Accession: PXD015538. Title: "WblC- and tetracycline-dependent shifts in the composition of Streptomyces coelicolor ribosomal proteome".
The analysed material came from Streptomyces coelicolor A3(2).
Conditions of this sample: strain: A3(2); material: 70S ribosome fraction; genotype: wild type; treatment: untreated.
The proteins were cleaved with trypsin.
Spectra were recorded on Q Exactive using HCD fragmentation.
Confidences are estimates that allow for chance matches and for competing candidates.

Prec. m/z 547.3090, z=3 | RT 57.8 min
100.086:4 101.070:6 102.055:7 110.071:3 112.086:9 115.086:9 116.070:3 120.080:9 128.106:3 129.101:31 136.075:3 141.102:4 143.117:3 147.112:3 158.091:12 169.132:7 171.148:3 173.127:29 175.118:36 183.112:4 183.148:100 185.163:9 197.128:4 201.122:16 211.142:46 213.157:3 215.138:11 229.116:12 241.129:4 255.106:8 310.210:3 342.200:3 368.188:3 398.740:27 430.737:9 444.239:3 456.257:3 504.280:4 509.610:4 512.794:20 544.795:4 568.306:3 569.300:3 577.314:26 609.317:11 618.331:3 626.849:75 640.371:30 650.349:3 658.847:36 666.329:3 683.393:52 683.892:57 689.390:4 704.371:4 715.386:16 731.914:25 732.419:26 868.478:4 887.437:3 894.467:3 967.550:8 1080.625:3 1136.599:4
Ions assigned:
m/z 175.118: y1+ +R
m/z 704.371: y6+
m/z 430.737: y7++ +R
m/z 544.795: y9++ +LD
m/z 609.317: y10++ +E
m/z 658.847: y11++ +V
m/z 715.386: y12++ +I
m/z 509.610: y13+++ +P
m/z 211.142: b2+ +LP
m/z 158.091: y1-NH3+
m/z 640.371: y6-CH4SO+
m/z 398.740: y7-CH4SO++
m/z 512.794: y9-CH4SO++
m/z 577.314: y10-CH4SO++
m/z 626.849: y11-CH4SO++
m/z 683.393: y12-CH4SO++
m/z 183.148: a2+
m/z 310.210: PIV internal
m/z 342.200: IVE internal
m/z 102.055: Imm-E
m/z 112.086: Imm-R-NH3
m/z 683.892: y12-CH4SO++ iso1
First choice: LPIVELDRPVSVM[+15.9949]R 0.99
PTMs: oxidation on M13
Chemical formula: C72H126N20O21S
Precursor error: -4.6 ppm
Bond coverage: 8 of 13
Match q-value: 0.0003
Source protein: Uncharacterized RNA methyltransferase SCO5901 (SCO5901, O54099)
Residues: 239-252